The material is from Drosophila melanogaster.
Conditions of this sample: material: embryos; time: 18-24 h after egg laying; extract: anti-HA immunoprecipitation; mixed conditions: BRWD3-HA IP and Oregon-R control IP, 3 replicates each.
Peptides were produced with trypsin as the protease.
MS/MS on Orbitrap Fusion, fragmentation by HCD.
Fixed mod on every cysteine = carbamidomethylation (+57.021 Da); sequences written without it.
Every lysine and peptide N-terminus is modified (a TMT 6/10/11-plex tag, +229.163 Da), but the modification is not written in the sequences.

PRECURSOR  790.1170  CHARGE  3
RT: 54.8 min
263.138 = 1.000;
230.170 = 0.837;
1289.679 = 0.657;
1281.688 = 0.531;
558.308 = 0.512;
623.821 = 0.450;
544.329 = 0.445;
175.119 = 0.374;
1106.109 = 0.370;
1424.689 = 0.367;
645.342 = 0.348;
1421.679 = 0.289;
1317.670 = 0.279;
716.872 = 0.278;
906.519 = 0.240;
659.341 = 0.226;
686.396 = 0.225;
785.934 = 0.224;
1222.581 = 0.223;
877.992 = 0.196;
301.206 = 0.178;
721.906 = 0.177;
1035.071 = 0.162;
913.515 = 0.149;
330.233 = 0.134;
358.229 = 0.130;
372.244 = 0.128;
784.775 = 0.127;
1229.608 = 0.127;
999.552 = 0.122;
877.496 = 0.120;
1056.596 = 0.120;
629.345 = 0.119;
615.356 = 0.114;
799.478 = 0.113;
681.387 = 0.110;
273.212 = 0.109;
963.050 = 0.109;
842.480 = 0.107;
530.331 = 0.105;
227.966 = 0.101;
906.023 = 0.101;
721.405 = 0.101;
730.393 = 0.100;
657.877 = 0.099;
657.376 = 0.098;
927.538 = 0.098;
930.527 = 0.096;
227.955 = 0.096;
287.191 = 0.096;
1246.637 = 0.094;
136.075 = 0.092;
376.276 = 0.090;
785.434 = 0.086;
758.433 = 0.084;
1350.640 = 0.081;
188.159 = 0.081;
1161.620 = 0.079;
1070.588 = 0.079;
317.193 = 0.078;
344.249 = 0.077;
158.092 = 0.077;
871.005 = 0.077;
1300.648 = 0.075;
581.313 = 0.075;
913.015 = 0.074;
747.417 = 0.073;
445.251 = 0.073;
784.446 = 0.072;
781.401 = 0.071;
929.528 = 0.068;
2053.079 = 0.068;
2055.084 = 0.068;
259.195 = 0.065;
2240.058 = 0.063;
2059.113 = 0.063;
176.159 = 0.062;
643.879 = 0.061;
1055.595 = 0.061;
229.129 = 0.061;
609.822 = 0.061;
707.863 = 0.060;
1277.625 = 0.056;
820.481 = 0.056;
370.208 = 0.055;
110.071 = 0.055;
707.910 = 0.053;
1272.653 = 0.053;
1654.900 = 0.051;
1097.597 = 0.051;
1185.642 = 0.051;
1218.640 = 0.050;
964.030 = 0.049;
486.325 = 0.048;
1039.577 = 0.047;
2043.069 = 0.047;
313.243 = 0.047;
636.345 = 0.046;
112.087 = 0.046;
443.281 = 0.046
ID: AAADATKPEQQLAAVQAAR
Match confidence: 0.99
PTMs: only the fixed ones; Chemical formula: C96[13C]8H176N28[15N]2O32; Backbone bonds with an ion: 16 of 18; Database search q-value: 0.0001; Protein match: Karyopherin alpha 3 (Kap-alpha3, O76522); Position in protein: 73-91; Species: Drosophila melanogaster; Precursor neutral mass: 2367.329 Da
Interpreted peaks: 112.09 [imm. R-NH3]; 158.09 [y1-NH3+]; 175.12 [y1+]; 229.13 [y2-NH3+]; 230.17 [whole tag]; 273.21 [a1+]; 301.21 [b1+]; 317.19 [y3+]; 344.25 [a2+]; 370.21 [int. QQL]; 372.24 [b2+]; 443.28 [b3+]; 445.25 [y4+]; 558.31 [b4+]; 615.36 [y6+]; 629.35 [b5+]; 657.38 [b9++]; 657.88 [b9++ iso1]; 686.40 [y7+]; 721.41 [b10++]; 730.39 [b6+]; 784.45 [precursor-NH3+++]; 784.78 [precursor-NH3+++ iso1]; 785.43 [b11++]; 799.48 [y8+]; 877.50 [b13++]; 877.99 [b13++ iso1]; 906.02 [y15++]; 913.02 [b14++]; 913.52 [b14++ iso1]; 927.54 [y9+]; 1055.60 [y10+]; 1281.69 [y12+]